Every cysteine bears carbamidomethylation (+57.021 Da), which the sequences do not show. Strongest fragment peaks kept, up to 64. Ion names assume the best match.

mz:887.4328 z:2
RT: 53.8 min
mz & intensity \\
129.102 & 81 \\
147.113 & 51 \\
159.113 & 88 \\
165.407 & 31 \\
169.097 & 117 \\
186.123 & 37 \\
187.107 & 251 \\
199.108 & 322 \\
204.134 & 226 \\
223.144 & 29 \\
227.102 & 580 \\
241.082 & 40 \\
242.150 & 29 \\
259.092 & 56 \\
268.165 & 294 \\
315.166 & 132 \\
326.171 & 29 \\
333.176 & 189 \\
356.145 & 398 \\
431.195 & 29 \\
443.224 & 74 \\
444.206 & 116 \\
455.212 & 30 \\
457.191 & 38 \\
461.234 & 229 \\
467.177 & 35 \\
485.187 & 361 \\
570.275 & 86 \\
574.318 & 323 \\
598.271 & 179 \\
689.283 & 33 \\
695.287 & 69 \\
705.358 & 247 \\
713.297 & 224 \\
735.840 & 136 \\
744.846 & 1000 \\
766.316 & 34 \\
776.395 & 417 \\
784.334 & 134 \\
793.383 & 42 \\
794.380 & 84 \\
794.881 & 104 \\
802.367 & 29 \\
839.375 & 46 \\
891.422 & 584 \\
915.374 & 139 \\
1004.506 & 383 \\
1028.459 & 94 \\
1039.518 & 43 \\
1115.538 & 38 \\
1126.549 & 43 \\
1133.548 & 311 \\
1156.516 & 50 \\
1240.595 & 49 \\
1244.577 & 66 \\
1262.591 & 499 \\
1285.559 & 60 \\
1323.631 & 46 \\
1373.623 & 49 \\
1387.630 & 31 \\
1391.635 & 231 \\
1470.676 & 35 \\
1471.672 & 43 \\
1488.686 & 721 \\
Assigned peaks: 129.10 -> y1-H2O, 147.11 -> y1, 159.11 -> a2, 169.10 -> b2-H2O, 186.12 -> y2-H2O, 187.11 -> b2, 199.11 -> PE-CO internal, 204.13 -> y2, 227.10 -> PE internal, 241.08 -> EE-H2O internal, 242.15 -> LQ internal, 259.09 -> EE internal, 268.17 -> b3-H2O, 315.17 -> y3-H2O, 326.17 -> VPE internal, 333.18 -> y3, 356.15 -> PEE internal, 431.20 -> LDAM internal, 443.22 -> y4-H2O, 444.21 -> y4-NH3, 455.21 -> VPEE internal, 461.23 -> y4, 485.19 -> PEEE internal, 574.32 -> y5, 598.27 -> PEEEL internal, 705.36 -> y6, 713.30 -> PEEELD internal, 735.84 -> y13-H2O(2+), 744.85 -> y13(2+), 776.40 -> y7, 794.38 -> y14(2+), 794.88 -> y14(2+)+i, 891.42 -> y8, 1004.51 -> y9, 1115.54 -> y10-H2O, 1133.55 -> y10, 1244.58 -> y11-H2O, 1262.59 -> y11, 1373.62 -> y12-H2O, 1391.64 -> y12, 1470.68 -> y13-H2O, 1471.67 -> y13-NH3, 1488.69 -> y13
What it could be: {"VSVPEEELDAMLQEGK": "almost certain, 99%"}
PTMs: none
Precursor error: +0.5 ppm
Explained intensity: 89%
Source protein: Myosin regulatory light chain 2, atrial isoform (MYL7, Q01449)
Organism: Homo sapiens

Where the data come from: Organism of origin: Homo sapiens. Recorded for this sample: material: right atrium biopsy; clinical group: mitral valve regurgitation; fraction: 9. The proteins had been digested by trypsin. MS instrument: Q Exactive | fragmentation: HCD.